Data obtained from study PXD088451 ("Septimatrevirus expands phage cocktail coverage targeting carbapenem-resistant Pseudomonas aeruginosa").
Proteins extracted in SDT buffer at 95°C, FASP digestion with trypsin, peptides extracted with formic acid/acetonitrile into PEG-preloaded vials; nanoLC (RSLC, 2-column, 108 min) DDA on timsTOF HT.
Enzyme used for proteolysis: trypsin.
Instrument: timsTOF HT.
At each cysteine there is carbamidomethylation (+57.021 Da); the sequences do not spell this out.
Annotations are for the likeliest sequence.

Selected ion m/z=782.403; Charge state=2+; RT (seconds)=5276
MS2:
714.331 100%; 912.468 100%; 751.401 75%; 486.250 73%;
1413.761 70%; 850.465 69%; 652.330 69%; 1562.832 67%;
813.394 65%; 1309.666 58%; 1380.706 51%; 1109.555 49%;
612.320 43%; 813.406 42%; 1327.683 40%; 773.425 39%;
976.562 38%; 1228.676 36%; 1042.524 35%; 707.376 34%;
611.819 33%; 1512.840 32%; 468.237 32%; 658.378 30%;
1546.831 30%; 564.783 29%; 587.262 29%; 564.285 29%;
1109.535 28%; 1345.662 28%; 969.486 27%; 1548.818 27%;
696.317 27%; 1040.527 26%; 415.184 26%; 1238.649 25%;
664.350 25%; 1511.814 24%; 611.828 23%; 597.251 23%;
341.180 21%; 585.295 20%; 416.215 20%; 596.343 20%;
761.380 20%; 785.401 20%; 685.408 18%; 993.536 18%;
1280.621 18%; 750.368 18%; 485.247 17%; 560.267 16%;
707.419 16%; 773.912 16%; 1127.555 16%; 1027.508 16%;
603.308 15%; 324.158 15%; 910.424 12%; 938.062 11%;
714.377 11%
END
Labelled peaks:
324.158  y3 +SAF
652.330  y7
751.401  y8 +V
850.465  y9 +V
415.184  b4
714.331  b7 +EGL
813.394  b8 +V
912.468  b9 +V
969.486  b10 +G
1040.527  b11 +A
1127.555  b12 +S
1327.683  b14 +LS
696.317  b7-H2O
1109.555  b12-H2O
1309.666  b14-H2O
1380.706  b15-H2O
785.401  a8
Interpretation: VEGEEGLVVGASLSAF
How sure: 0.99
Elemental formula: C69H110N16O25
Explained intensity: 40%
Bond coverage: 9 of 15
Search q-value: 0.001
Cleavage: one end was not made by the enzyme
Residues the ladder does not order: V1-E4, E5-L7, A15-F16